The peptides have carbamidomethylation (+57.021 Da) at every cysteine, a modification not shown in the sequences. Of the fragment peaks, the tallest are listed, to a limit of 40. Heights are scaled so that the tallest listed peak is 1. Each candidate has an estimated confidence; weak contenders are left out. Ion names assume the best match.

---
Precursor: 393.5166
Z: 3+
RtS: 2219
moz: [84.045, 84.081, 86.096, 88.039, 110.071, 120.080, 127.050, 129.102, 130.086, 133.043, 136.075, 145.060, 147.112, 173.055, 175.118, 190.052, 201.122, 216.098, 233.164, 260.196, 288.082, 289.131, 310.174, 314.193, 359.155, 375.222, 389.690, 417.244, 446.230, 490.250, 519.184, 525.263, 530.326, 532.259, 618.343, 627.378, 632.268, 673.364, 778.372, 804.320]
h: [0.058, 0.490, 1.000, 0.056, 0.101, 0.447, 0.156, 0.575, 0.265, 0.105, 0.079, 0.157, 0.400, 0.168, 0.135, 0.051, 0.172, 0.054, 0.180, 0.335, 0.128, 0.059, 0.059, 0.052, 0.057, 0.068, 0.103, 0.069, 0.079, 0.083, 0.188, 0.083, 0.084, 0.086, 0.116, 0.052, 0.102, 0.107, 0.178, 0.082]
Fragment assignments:
y1 +K	147.11
y2 +L	260.20
y3 +D	375.22
y4 +D	490.25
y5 +K	618.34
y6 +C	778.37
y6^2+	389.69
y7^2+ +I	446.23
y9^2+ +GD	532.26
b2 +N(deam)G	173.06
b3 +D	288.08
b7	804.32
y1-H2O	129.10
y1-NH3	130.09
a1	88.04
a2	145.06
int. CK	289.13
int. KDD	359.16
int. CKDD	519.18
imm K-NH3	84.08
imm L/I	86.10
imm C(cam)	133.04
Ranked matches:
* N(deam)GDICKDDLK 99%
Modifications: deamidation on N1
Formula: C47H79N13O20S
Share of listed intensity explained: 70%
Organism: Mytilus edulis
Precursor neutral mass: 1177.528 Da

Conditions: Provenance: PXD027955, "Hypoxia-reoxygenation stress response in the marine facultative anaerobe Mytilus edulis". Organism(s): Mytilus edulis. Proteolytic enzyme: trypsin. The mass spectrometer used for acquisition was Q Exactive.